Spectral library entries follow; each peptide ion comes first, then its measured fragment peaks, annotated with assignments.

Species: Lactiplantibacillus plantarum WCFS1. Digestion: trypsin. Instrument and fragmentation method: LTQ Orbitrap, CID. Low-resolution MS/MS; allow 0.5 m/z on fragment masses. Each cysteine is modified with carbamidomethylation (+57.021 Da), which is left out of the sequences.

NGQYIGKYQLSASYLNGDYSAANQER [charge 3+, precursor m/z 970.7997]
432.2 18 y3
529.3 8 y4-17
546.4 76 y4
559.3 11 b5-17
576.3 7 b5
617.3 70 y5
618.4 6 y5 iso1
653.3 6
669.5 11 y12^2
688.3 66 y6
689.4 5 y6 iso1
696.8 17 b13-18^2
705.7 9 b13^2
751.1 5 y13^2
757.4 7 y7-18
758.3 5
760.8 7
761.6 5
769.4 17
774.6 8
775.4 73 y7
776.4 6 y7 iso1
778.2 30
778.9 8
787.4 8 b14^2
830.0 9 y15^2
835.1 26 b15-18^2
844.0 51 b15^2
873.5 8 y16^2
891.9 14 b16-18^2
900.8 35 b16^2
901.5 7
919.8 5
920.4 7
921.4 6
924.5 7 b8
929.3 16
938.4 36 y8
953.8 26
959.2 73
986.9 15 b18^2
1051.2 13
1052.3 14
1053.4 18 y9
1054.6 8 y9 iso1
1059.3 22
1060.0 25 b19-17^2 or b19-18^2
1068.6 72 b19^2
1069.5 5
1075.5 8 y19^2
1092.6 10
1093.7 11
1094.5 10
1095.2 5
1103.2 32 b20-18^2
1110.4 61 y10
1111.9 65 b20^2
1112.7 15
1130.0 14
1138.7 59
1147.7 58 b21^2
1156.7 5
1160.4 6
1165.5 38 b10
1166.5 5 b10 iso1
1168.0 14 y21^2
1174.3 61
1175.3 6
1183.2 100 b22^2
1206.4 10 y11-18
1207.5 27 y11-17
1222.7 7
1224.5 76 y11
1225.5 21 y11 iso1
1231.2 11 b23-18^2
1232.0 7
1240.1 49 b23^2
1252.5 6 b11
1286.5 7
1295.3 21 b24-18^2
1297.4 8
1303.9 42 b24^2
1304.6 22
1306.4 7 y23^2
1320.6 17 y12-17
1321.5 7 y12-17 iso1
1323.6 14 b12
1337.8 31 y12
1338.6 9
1343.0 6
1351.7 13
1360.0 15
1360.8 6
1368.5 53 b25^2
1369.2 28
1410.6 12 b13
1570.6 5
1573.5 9
1587.7 6 y14
1686.5 6
Posterior probability: 99%

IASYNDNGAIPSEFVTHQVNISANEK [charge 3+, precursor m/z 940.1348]
314.1 2
424.3 5
443.2 2 y4-18
450.4 2
460.2 3
486.9 6
504.1 4
531.5 2
548.2 7 y5
556.2 2
560.2 1
568.0 2
595.0 2
602.4 2
659.2 3
664.0 5
665.2 2
679.7 2
686.2 2
706.0 1
722.3 3
744.1 7 y13^2
759.6 4
764.6 6
768.5 3
775.3 7 y7
778.2 4 b7
789.3 4
795.6 5
800.2 4
801.3 4
808.9 8
809.5 2
815.2 7
847.0 7
849.9 8 y23^3
853.9 2
871.3 10
872.5 9
873.3 18
875.8 2
878.9 30 y24^3
881.7 2
883.3 3
886.7 5
887.9 3
888.8 6
890.4 2
891.4 10 y16-18^2
892.7 12
900.9 100 y16^2
901.7 6
902.8 12 y25^3
905.2 8
913.8 14
922.6 17
923.5 1
925.3 6
926.4 6
928.9 29
956.7 16
957.7 26
975.5 10
984.7 2
993.2 6
995.4 1
1000.7 4
1001.3 6
1003.1 4
1013.8 2
1014.4 3
1019.1 5
1021.2 25 y19^2
1079.2 7
1080.1 4
1107.6 5
1108.4 4
1111.6 5
1117.5 10
1119.1 3
1131.4 8
1135.3 19
1136.0 22 b21^2 or y21^2
1136.7 19
1139.5 2
1154.3 6
1184.2 5
1192.7 38 y22^2
1216.9 4
1237.3 5
1240.3 4
1252.6 3
1279.5 3
1304.4 10
1317.5 10 y24^2
1318.2 6
1321.1 5
1340.0 3
1367.0 2
1799.7 2
Posterior probability: 99%

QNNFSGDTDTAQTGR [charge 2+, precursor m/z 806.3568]
232.1 1
333.3 8 y3
340.2 3 b3-17
442.0 1
443.3 2 y4-18
451.2 4
459.2 2
461.4 8 y4
486.1 2
487.2 5 b4-17
504.1 2
532.4 8 y5
550.4 3
556.1 2
557.2 2
574.3 4 b5-17
591.0 1
619.4 1
628.4 2
630.1 1
631.6 2
633.4 12 y6
648.2 1
697.3 3
698.5 1
703.8 2
704.7 2
725.2 1
729.2 1
745.4 6 b7-18
746.2 2
747.5 2
748.5 10 y7
751.4 3
762.6 2
763.3 3 b7
769.4 1
770.9 4
771.7 1
779.7 5
780.4 8
788.2 14
789.0 39
790.8 1
797.2 100 p-18^2
798.0 10
846.7 2
847.5 3 b8-17
849.3 17 y8
860.1 2
944.5 2
947.5 2
961.3 2
962.3 1
964.5 6 y9
979.2 2
1003.2 4
1021.3 23 y10
1044.6 1
1045.6 1
1062.6 2
1063.5 4 b10-17
1090.4 5 y11-18
1098.3 1
1108.4 31 y11
1116.2 6
1119.4 2
1120.5 1
1134.3 2
1142.2 1
1143.3 1
1151.2 1
1159.8 1
1160.5 1
1244.5 1
1255.5 6 y12
1262.5 3 b12-17
1279.4 1
1327.3 1
1345.3 2
1346.3 1
1362.9 1
1363.6 1
1369.7 4 y13
Posterior probability: 99%

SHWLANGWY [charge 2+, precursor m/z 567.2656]
165.3 6
182.1 23 y1
183.2 3
216.4 8
244.2 4
297.0 5
319.1 3
337.3 3
351.4 6
355.4 4
364.9 3
368.0 7
376.2 3
383.9 3
390.3 5
398.2 4
401.3 3
405.4 5
428.9 3
434.4 4
444.4 4
452.7 46
453.5 32
454.4 17
461.5 18
462.9 8
467.7 6
468.3 34
471.2 4
472.4 3
474.2 14
476.7 54 b8^2
486.9 4
491.1 3
496.6 3
503.1 5
505.1 5
507.3 7
513.4 4
517.0 4
521.6 11
522.7 18
523.7 5
524.3 9 b4
533.9 3
535.9 9
540.2 4
544.3 4
549.2 20
550.3 10
551.2 5
552.1 6
552.8 11
555.9 5
557.2 8
558.1 54 p-18^2
558.8 21
559.7 3
575.4 4
576.4 3
587.6 4
595.4 5 b5
601.1 8
610.3 5 y5
614.7 18
652.6 3
670.3 7
671.3 12
683.9 3
691.6 4
698.5 3
709.2 11 b6
718.4 8
722.7 12
723.5 10
730.0 3
745.0 5
748.7 3
766.4 12 b7
775.6 4
787.5 11
793.6 15
794.5 21
795.5 4
799.7 5
835.8 3
837.2 5
847.4 6
865.9 7
881.3 6
904.6 5
909.6 5
921.8 32
922.7 5
935.3 14 b8-17
952.4 100 b8
953.5 7 b8 iso1
957.3 4
966.4 3
974.6 4
Posterior probability: 99%